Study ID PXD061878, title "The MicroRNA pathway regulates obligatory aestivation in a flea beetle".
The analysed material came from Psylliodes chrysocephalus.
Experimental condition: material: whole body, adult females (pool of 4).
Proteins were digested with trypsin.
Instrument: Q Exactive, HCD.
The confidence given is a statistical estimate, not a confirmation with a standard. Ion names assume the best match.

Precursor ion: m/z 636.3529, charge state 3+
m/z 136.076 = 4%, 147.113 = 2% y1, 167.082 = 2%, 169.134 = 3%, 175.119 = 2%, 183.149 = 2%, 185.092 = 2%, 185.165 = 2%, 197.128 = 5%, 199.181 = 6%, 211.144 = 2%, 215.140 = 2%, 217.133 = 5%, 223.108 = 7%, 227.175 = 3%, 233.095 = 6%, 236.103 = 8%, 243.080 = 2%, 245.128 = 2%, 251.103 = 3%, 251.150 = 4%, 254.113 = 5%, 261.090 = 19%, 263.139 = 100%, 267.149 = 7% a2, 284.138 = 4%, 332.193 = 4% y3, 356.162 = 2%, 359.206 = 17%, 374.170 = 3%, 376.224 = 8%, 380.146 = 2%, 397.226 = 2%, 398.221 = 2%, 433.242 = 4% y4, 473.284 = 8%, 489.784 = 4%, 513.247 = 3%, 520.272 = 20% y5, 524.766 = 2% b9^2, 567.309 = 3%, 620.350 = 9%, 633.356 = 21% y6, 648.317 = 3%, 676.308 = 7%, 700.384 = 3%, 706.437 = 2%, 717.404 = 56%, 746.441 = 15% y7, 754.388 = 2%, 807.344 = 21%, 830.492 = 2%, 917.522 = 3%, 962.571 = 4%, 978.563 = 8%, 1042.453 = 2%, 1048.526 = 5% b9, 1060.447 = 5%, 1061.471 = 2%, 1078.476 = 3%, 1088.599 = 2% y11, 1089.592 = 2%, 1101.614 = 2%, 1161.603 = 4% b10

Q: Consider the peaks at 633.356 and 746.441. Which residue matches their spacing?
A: Delta = 113.085; match: leucine or isoleucine (L/I) (residue mass 113.084).

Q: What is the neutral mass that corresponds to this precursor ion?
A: Take the m/z, subtract 1.00728, multiply what remains by 3, and you get 1906.037 Da.

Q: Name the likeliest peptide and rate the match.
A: FFKPWLGDGLLISTGQK, probability 99%

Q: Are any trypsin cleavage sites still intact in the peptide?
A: It has none.